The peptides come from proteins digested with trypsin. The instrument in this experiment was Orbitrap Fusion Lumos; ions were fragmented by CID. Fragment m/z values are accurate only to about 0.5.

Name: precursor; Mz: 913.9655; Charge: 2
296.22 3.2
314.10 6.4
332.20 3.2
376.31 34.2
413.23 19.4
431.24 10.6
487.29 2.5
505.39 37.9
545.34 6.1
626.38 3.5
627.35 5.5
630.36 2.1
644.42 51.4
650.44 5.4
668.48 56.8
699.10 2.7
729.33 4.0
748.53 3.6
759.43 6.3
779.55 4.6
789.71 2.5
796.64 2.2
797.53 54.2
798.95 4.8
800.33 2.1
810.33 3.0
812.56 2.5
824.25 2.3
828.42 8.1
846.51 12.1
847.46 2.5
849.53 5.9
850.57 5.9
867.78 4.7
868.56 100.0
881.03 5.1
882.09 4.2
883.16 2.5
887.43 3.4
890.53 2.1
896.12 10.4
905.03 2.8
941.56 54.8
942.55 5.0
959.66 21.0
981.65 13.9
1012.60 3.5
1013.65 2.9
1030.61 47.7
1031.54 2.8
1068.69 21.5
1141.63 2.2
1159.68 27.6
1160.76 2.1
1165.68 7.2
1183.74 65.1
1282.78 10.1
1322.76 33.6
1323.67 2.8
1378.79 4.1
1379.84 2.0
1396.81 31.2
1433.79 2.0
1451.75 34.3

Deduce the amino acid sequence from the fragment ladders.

Given a precursor m/z of 913.9655 and a charge of 2+, the neutral mass equals 1825.916 Da.

y ladder, starting at 19.018 for water plus a proton, read from the C-terminus:
y1 376.31: +357.29 = K(+229.16)
y2 505.39: +129.08 = E
y3 668.48: +163.09 = Y
y4 797.53: +129.05 = E
y5 868.56: +71.03 = A
y6 981.65: +113.09 = L/I
y7 1068.69: +87.04 = S
y8 1183.74: +115.05 = D
y9 1282.78: +99.04 = V
y10 1396.81: +114.03 = N
MH+ - last y ion: 430.11 = residues not identified by this step

In the b series, reading runs from the N-terminus and begins at a proton (1.007):
b 332.20: +331.19 = residues not identified by this step
b 431.24: +99.04 = V
b 545.34: +114.10 = N
b 644.42: +99.08 = V
b 759.43: +115.01 = D
b 846.51: +87.08 = S
b 959.66: +113.15 = L/I
b 1030.61: +70.95 = A
b 1159.68: +129.07 = E
b 1322.76: +163.08 = Y
b 1451.75: +128.99 = E
Mass difference, last b ion to MH+ minus H2O: 357.16 = K(+229.16)

What the steps support is <331.19>VNVDSLAEYEK(+229.16); they leave the rest open. Leu and Ile weigh the same, so both are written L.

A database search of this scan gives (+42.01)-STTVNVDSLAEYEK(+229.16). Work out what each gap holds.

The gap of 331.19 is (+42.01)-STT, calculated 331.138.
Whole peptide: calculated 1825.915 Da, measured 1825.916.

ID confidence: very strong, 99%
Marked peaks:
332.20 b3
376.31 y1
413.23 b4-H2O
431.24 b4
505.39 y2
545.34 b5
626.38 b6-H2O
627.35 b6-NH3
644.42 b6
650.44 y3-H2O
668.48 y3
699.10 y10++
748.53 y11++
759.43 b7
779.55 y4-H2O
797.53 y4
828.42 b8-H2O
846.51 b8
847.46 b8 13C
849.53 y13++
850.57 y5-H2O
868.56 y5
905.03 precursor-H2O++
941.56 b9-H2O
959.66 b9
981.65 y6
1012.60 b10-H2O
1030.61 b10
1031.54 b10 13C
1068.69 y7
1141.63 b11-H2O
1159.68 b11
1160.76 b11 13C
1165.68 y8-H2O
1183.74 y8
1282.78 y9
1322.76 b12
1323.67 b12 13C
1378.79 y10-H2O
1396.81 y10
1433.79 b13-H2O
1451.75 b13